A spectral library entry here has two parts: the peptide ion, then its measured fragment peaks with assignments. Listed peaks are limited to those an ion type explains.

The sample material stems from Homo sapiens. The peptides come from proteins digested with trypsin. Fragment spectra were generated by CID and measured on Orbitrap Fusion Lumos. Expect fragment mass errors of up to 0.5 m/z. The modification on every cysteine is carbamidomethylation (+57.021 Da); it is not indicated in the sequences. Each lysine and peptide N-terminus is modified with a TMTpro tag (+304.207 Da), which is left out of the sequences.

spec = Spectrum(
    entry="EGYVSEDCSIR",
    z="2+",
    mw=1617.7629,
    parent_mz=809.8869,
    peaks=[(1444.6, 13, "b10"), (1331.4, 8, "b9"), (1244.4, 7, "b8"), (1185.4, 35, "y10"), (1168.4, 41, "y10-NH3"), (1084.5, 86, "b7"), (969.4, 14, "b6"), (965.5, 23, "y8"), (867.3, 7, "y7 M+1"), (866.3, 31, "y7"), (800.9, 100, "prec-H2O 2+"), (753.4, 49, "b4"), (650.2, 23, "y5"), (626.3, 7, "a3"), (536.1, 9, "y4 M+1"), (535.2, 93, "y4"), (491.2, 8, "b2"), (434.2, 20, "b1")]
)
How sure: near certain

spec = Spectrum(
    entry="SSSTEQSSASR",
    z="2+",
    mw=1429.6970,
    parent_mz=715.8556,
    peaks=[(1169.5, 6, "b9"), (1098.5, 4, "b8"), (1080.5, 5, "b8-H2O"), (1040.5, 3, "y10 M+1"), (1039.3, 19, "y10"), (1011.4, 5, "b7"), (952.4, 11, "y9"), (924.3, 14, "b6"), (865.2, 7, "y8"), (796.3, 32, "b5"), (706.8, 100, "prec-H2O 2+"), (649.3, 6, "b4-H2O"), (635.2, 26, "y6"), (618.2, 6, "y6-NH3"), (617.2, 4, "y6-H2O"), (566.2, 6, "b3"), (548.2, 3, "b3-H2O"), (507.2, 7, "y5"), (479.2, 7, "b2"), (420.2, 5, "y4"), (392.2, 11, "b1")]
)
How sure: near certain